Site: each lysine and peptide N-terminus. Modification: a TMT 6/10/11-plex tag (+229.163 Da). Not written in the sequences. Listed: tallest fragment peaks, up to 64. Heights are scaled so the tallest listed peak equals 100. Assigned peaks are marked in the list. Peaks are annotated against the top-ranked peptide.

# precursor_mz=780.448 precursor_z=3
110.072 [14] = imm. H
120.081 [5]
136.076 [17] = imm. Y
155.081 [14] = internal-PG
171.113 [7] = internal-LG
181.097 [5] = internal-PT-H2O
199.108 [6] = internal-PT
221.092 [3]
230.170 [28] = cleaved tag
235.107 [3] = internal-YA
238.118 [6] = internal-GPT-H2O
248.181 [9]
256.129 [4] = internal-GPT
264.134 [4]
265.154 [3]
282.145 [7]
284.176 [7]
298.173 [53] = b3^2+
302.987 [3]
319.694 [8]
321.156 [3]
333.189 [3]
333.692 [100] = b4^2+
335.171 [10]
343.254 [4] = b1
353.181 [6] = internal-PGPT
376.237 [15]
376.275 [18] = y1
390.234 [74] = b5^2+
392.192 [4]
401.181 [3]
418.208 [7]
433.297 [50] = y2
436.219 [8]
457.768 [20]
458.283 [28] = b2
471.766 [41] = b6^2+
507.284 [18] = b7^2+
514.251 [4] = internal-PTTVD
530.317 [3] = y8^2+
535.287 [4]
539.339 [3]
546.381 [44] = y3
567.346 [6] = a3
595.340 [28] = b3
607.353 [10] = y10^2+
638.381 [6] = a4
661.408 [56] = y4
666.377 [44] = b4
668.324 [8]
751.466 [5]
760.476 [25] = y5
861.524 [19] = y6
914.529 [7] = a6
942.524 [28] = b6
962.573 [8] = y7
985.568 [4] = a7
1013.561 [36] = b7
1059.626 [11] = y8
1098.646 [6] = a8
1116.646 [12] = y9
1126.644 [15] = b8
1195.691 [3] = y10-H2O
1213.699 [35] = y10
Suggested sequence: LDHALYALPGPTTVDLGK (prob. 99%)
Modified residues: only the fixed ones | Elemental formula: C102[13C]8H177N23[15N]2O30 | Calculated mass: 2338.3302 Da | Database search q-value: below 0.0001 | Protein: Heat shock protein beta-3 (HSPB3, F6PKL0) | Observed mass: 2338.322 Da

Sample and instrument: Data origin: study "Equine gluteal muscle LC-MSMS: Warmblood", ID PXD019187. The biological source of the sample is Equus caballus. Recorded for this sample: strain: Warmblood; material: gluteus medius muscle; mixed groups: myofibrillar myopathy and control horses in one TMT10 set; extract: RIPA buffer protein extract, tryptic peptides. The enzyme used for digestion was trypsin. For these measurements the instrument was Q Exactive HF.